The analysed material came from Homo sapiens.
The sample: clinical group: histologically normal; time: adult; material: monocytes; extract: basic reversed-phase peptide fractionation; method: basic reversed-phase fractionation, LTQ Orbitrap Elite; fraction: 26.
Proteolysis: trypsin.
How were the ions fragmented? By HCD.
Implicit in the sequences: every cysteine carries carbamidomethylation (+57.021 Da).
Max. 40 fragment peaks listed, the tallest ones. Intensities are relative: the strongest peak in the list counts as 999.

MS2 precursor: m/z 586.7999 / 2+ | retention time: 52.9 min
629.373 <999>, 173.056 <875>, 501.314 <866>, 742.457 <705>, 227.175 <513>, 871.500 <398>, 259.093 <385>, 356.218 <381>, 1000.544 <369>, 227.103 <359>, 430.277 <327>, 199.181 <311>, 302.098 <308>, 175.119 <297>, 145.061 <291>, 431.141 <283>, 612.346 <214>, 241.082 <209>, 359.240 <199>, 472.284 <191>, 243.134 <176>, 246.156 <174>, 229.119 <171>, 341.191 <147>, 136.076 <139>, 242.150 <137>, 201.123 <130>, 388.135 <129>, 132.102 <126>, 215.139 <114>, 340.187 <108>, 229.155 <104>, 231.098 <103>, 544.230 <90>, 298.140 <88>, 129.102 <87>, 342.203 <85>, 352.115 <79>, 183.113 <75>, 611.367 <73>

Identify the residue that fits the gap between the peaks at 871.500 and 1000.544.
The gap is 129.044, which matches glutamate (E), residue mass 129.043.

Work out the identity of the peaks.
175.119 y1
246.156 y2
359.240 y3
430.277 y4
501.314 y5
629.373 y6
742.457 y7
871.500 y8
1000.544 y9
173.056 b1
302.098 b2
431.141 b3
544.230 b4
612.346 y6-NH3
145.061 a1
215.139 int EL-CO
231.098 int EE-CO
241.082 int EE-H2O
242.150 int LQ
243.134 int EL
259.093 int EE

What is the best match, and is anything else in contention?
(+43.01)-EEELQAALAR
Estimated confidence: 0.99

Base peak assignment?
The peak at m/z 629.373 comes from y6, that is, the last 6 residues (QAALAR), charge 1+.

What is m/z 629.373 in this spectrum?
m/z 629.373 is assigned as y6, that is, the last 6 residues (QAALAR), charge 1+.

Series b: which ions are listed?
b1, b2, b3 and b4.

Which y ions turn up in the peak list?
y1, y2, y3, y4, y5, y6, y7, y8 and y9.